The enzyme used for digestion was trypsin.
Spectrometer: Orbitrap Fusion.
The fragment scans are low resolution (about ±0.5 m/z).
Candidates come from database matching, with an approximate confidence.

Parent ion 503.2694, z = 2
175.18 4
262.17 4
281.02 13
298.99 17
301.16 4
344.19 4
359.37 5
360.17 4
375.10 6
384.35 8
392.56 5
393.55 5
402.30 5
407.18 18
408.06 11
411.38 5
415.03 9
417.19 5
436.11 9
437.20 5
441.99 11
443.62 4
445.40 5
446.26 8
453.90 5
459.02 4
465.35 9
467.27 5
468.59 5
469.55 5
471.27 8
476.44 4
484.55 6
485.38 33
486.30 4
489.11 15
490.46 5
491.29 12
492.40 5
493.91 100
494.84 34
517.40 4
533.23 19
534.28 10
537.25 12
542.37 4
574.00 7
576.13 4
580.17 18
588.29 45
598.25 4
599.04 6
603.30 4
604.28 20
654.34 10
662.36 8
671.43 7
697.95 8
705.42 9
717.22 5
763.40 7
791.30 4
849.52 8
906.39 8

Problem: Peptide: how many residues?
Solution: The peptide has 11 residues.

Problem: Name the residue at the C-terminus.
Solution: R, arginine.

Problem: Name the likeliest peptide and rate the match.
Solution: VGGSTASALSR [99%]

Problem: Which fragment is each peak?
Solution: {"parent-H2O^2": 493.91, "y6": 604.28, "y5": 533.23, "y7": 705.42, "y9": 849.52, "y4": 446.26, "y10": 906.39, "y3": 375.10, "b5": 402.30, "b4": 301.16, "a8": 603.30, "y2": 262.17, "y1": 175.18}

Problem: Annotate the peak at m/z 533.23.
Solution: m/z 533.23 is assigned as y5, that is, the last 5 residues (SALSR), charge 1+.

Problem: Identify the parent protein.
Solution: Saccharopine dehydrogenase NADP binding domain-containing protein (KP509_05G061700, A0A8T2UPC1), residues 58 to 68.

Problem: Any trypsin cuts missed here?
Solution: No.